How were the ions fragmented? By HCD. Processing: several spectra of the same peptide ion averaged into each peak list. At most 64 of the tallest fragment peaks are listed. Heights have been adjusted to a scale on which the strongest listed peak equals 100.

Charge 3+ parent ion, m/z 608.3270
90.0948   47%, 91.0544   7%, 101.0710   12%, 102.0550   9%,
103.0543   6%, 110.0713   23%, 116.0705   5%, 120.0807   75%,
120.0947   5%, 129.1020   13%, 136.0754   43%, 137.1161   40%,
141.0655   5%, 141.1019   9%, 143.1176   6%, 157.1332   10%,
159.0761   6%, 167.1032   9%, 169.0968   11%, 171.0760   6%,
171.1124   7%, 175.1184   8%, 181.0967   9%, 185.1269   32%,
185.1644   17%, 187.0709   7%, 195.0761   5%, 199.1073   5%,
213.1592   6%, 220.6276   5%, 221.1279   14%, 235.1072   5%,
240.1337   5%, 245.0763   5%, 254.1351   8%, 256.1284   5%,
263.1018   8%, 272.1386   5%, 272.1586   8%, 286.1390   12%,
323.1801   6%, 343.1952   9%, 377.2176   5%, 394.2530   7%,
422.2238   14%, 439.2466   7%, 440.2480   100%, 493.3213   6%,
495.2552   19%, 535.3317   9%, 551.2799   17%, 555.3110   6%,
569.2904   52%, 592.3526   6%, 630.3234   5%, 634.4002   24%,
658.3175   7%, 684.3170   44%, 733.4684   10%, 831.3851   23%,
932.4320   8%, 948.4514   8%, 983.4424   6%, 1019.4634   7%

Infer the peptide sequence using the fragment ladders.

The precursor's neutral mass is 1821.959 Da, given m/z 608.3270 and charge 3+.

Take water plus a proton (19.018) as the start and read the y series from the C-terminus:
y1 185.1269: +166.1091 = R(+10.01)
y2 272.1586: +87.0317 = S
y3 343.1952: +71.0366 = A
y4 440.2480: +97.0528 = P
y5 569.2904: +129.0424 = E
y6 684.3170: +115.0266 = D
y7 831.3851: +147.0681 = F
y8 932.4320: +101.0469 = T
y9 1019.4634: +87.0314 = S
From the last y ion up to MH+: 803.50 = a stretch that the mass alone does not identify

From the N-terminus, the b series, with one proton (1.007) as its origin:
b2 213.1592: +212.1519 = a gap (could be L/I + V, in either order)
b ion 535.3317: +322.1725 = a stretch that the mass alone does not identify
b ion 634.4002: +99.0685 = V
b ion 733.4684: +99.0682 = V

From b 733.4684, y 1019.4634 and the neutral mass: 71.04 = A

That gives [212.1519 Da][322.1725 Da]VVASTFDEPASR[Label:13C(6)15N(4)]; these steps do not settle the rest.

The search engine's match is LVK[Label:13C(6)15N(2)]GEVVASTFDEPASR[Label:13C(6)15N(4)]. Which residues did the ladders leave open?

212.1519: LV, 212.152 by calculation
322.1725: K[Label:13C(6)15N(2)]GE, 322.173 by calculation
The peptide's calculated mass is 1821.959 Da.

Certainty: near certain, 99%
Labelled peaks: 440.25 y4; 120.08 imm. F; 569.29 y5; 684.32 y6; 185.13 y1; 634.40 b6; 831.39 y7; 185.16 a2; 551.28 y5-H2O; 286.14 int GEV; 169.10 int PA; 733.47 b7; 343.20 y3; 102.06 imm. E; 535.33 b5; 141.10 int PA-CO; 932.43 y8; 272.16 y2; 263.10 int FD; 171.11 int VA; 1019.46 y9; 187.07 int GE; 159.08 int AS; 143.12 int VA-CO; 213.16 b2; 323.18 int K[Label:13C(6)15N(2)]GE; 220.63 y4²⁺; 245.08 int DE; 141.07 int AS-H2O; 256.13 int PAS; 235.11 int FD-CO